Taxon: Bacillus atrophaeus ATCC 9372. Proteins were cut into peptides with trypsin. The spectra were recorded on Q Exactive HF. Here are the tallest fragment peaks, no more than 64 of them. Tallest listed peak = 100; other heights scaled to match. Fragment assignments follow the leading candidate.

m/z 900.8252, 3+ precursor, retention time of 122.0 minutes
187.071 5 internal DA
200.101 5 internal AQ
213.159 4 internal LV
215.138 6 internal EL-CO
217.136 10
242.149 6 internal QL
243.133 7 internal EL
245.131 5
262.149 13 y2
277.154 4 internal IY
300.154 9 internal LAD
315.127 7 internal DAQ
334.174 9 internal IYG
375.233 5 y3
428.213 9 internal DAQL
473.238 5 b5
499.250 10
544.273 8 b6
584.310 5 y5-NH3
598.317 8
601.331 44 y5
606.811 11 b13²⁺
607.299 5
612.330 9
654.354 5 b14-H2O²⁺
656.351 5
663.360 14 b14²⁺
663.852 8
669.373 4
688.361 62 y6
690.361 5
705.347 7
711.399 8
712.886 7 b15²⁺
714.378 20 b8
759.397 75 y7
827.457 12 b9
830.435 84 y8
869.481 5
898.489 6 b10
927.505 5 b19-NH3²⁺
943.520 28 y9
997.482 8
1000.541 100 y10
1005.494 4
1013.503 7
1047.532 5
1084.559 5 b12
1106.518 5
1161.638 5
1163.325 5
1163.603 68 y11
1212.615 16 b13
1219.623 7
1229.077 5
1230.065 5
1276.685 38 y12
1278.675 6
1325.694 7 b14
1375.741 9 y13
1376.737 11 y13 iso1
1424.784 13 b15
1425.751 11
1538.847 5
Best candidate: SAKDAAGLLADAQLVIYGIAASPELSR
Conf.: almost certain, 99%
Elemental formula: C119H198N32O39
Monoisotopic mass: 2699.4494 Da
Error: +1.6 ppm
Cleavages seen: 18 of 26
Source protein: Inner spore coat protein (BATR1942_13715, A0ABM5M0W4)
Protein positions: 39-65
Neutral mass: 2699.454 Da